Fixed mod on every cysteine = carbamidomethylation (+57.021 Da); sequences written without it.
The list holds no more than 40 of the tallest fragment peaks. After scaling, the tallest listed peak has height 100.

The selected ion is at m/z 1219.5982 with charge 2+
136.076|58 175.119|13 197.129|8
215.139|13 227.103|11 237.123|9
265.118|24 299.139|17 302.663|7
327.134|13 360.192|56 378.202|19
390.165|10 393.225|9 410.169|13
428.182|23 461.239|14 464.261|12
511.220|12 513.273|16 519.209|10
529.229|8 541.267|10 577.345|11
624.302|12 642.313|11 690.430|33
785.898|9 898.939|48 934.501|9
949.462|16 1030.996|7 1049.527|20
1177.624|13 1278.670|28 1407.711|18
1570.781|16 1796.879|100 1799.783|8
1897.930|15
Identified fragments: 136.076 [immonium Y], 175.119 [y1+], 197.129 [b2-H2O+], 215.139 [b2+], 227.103 [int(PE)], 237.123 [int(TY-CO)], 265.118 [int(TY)], 299.139 [int(YY-CO)], 327.134 [int(YY)], 360.192 [b3-H2O+], 378.202 [b3+], 390.165 [int(PEY)], 393.225 [y3+], 410.169 [int(TYY-H2O)], 428.182 [int(TYY)], 464.261 [y4+], 513.273 [a4+], 519.209 [int(PEYE)], 529.229 [int(TYYT)], 541.267 [b4+], 577.345 [y5+], 624.302 [b5-H2O+], 642.313 [b5+], 690.430 [y6+], 785.898 [y13++], 898.939 [y15++], 934.501 [y8+], 949.462 [y16++], 1030.996 [y17++], 1049.527 [y9+], 1177.624 [y10+], 1278.670 [y11+], 1407.711 [y12+], 1570.781 [y13+], 1796.879 [y15+], 1897.930 [y16+]
Top candidate: LTYYTPEYETKDT(fo)DILAAFR, high
Formula: C112H164N24O37; Theoretical neutral mass: 2437.1689 Da; Matched intensity: 95%; Observed mass: 2437.182 Da; Residues the ladder does not order: L1-T2, P6-E7, T13-D14, A18-F19

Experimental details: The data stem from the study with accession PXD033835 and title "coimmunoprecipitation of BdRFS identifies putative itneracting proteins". The sample under study is from Brachypodium distachyon. Sample details: material: leaf; health: healthy; extract: co-immunoprecipitation eluate, in-gel trypsin digest. Digestion enzyme: trypsin. MS2 spectra: HCD, acquired on Q Exactive HF.